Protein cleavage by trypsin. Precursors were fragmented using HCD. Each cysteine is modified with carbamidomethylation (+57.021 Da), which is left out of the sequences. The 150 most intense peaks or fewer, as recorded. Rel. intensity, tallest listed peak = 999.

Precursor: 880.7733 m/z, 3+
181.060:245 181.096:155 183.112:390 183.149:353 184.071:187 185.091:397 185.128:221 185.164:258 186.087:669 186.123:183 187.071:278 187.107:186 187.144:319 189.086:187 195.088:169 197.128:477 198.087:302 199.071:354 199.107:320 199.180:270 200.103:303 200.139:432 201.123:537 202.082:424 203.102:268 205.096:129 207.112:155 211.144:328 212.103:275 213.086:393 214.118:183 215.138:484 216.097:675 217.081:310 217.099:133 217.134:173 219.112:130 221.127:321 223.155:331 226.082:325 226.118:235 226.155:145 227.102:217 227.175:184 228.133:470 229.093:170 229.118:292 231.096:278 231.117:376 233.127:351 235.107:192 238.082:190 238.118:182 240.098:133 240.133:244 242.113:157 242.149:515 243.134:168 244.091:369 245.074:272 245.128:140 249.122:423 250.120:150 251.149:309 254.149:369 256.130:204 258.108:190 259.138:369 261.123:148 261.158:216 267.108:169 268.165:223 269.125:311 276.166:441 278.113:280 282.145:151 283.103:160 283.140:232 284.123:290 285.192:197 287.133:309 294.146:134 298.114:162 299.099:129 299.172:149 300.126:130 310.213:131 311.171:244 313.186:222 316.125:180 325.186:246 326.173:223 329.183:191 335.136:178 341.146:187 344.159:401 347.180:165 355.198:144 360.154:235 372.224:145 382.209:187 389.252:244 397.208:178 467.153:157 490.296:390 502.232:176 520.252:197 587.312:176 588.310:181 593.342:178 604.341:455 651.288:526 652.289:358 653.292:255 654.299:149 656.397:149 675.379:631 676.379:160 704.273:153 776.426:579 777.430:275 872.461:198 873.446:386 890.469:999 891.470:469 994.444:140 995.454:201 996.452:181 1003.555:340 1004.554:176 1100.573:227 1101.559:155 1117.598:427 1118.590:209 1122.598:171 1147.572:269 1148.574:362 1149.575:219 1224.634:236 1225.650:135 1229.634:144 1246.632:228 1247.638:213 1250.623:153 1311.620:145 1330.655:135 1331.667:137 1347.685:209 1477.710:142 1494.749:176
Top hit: ANNSNYGLAAGIFTENLNTANTLTR (confidence 99%)
Molecular formula: C112H178N34O40 | Theoretical neutral mass: 2639.2940 Da | Share of listed intensity explained: 30% | Bond coverage: 14 of 24 | Measured neutral mass: 2639.298 Da | Order not shown by the fragments: A1-N2, S4-I12, T24-R25
Identified fragments: [(186.087, "b2"), (186.123, "y3-H2O++"), (200.103, "AAG internal"), (242.149, "GLA internal"), (259.138, "y2-NH3"), (269.125, "NTA-H2O internal"), (276.166, "y2"), (283.103, "b3-NH3"), (287.133, "NTA internal"), (298.114, "NNS-H2O internal"), (300.126, "b3"), (311.171, "LNT-H2O internal"), (313.186, "GLAA internal"), (316.125, "NNS internal"), (329.183, "LNT internal"), (335.136, "NYG internal"), (372.224, "y3-NH3"), (389.252, "y3"), (490.296, "y4"), (587.312, "y5-NH3"), (604.341, "y5"), (675.379, "y6"), (676.379, "y6 M+1"), (776.426, "y7"), (777.430, "y7 M+1"), (872.461, "y8-H2O"), (873.446, "y8-NH3"), (890.469, "y8"), (891.470, "y8 M+1"), (1003.555, "y9"), (1004.554, "y9 M+1"), (1100.573, "y10-NH3"), (1117.598, "y10"), (1246.632, "y11"), (1247.638, "y11 M+1"), (1330.655, "y12-NH3"), (1331.667, "y12-NH3 M+1"), (1347.685, "y12"), (1494.749, "y13")]